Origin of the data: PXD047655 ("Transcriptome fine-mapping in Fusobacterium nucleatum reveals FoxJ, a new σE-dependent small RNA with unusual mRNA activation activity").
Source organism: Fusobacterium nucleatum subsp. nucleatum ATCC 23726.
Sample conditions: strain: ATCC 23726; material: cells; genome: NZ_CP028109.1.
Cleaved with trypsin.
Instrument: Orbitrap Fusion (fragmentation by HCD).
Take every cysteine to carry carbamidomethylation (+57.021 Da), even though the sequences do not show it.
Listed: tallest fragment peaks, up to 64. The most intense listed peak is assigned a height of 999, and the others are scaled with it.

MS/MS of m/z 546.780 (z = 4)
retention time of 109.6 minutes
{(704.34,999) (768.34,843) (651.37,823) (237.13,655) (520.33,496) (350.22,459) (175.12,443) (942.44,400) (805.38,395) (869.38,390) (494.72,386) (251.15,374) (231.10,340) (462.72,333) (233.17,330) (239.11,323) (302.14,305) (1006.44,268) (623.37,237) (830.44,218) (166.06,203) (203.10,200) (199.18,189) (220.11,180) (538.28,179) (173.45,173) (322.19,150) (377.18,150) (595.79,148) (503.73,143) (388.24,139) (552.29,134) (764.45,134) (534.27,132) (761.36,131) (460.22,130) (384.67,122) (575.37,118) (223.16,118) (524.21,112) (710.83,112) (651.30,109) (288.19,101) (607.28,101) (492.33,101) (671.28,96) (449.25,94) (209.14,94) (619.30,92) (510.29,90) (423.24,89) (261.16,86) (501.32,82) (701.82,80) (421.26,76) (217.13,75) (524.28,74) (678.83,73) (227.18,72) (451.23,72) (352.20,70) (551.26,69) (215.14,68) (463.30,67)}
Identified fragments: [(175.12, "y1"), (377.18, "y3"), (524.21, "y4"), (671.28, "y5"), (768.34, "y6"), (384.67, "y6++"), (869.38, "y7"), (1006.44, "y8"), (503.73, "y8++"), (595.79, "y10++"), (710.83, "y12++"), (237.13, "b2"), (350.22, "b3"), (463.30, "b4"), (520.33, "b5"), (651.37, "b6"), (764.45, "b7"), (460.22, "y4-CH4SO"), (607.28, "y5-CH4SO"), (704.34, "y6-CH4SO"), (805.38, "y7-CH4SO"), (942.44, "y8-CH4SO"), (494.72, "y8-H2O++"), (551.26, "y9-H2O++"), (651.30, "y11-H2O++"), (678.83, "y12-CH4SO++"), (701.82, "y12-H2O++"), (524.28, "b10-H2O++"), (209.14, "a2"), (492.33, "a5"), (623.37, "a6"), (199.18, "LL-CO internal"), (203.10, "TE-CO internal"), (215.14, "LT internal"), (223.16, "HL-CO internal"), (227.18, "LL internal"), (231.10, "TE internal"), (239.11, "HT internal"), (251.15, "HL internal"), (302.14, "TEA internal"), (322.19, "AIH internal"), (352.20, "IHT internal"), (421.26, "HLLG internal"), (423.24, "AIHT internal"), (449.25, "IHTP internal"), (451.23, "EAIH internal")]
ID: VHLLGMLTEAIHTPFM(+15.99)SDR
Confidence in the match: high
Mods: oxidation on M16
Chemical formula: C96H154N26O28S2
Monoisotopic mass: 2183.0867 Da
Intensity explained: 80%
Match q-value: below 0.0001
Protein match: Lysine 5,6-aminomutase alpha subunit (FN1863, Q8RHX7)
Position in protein: 403-421
Species: Fusobacterium nucleatum
Precursor neutral mass: 2183.091 Da
Stretches of unproven order: V1-H2, T8-E9, A10-I11, S17-D18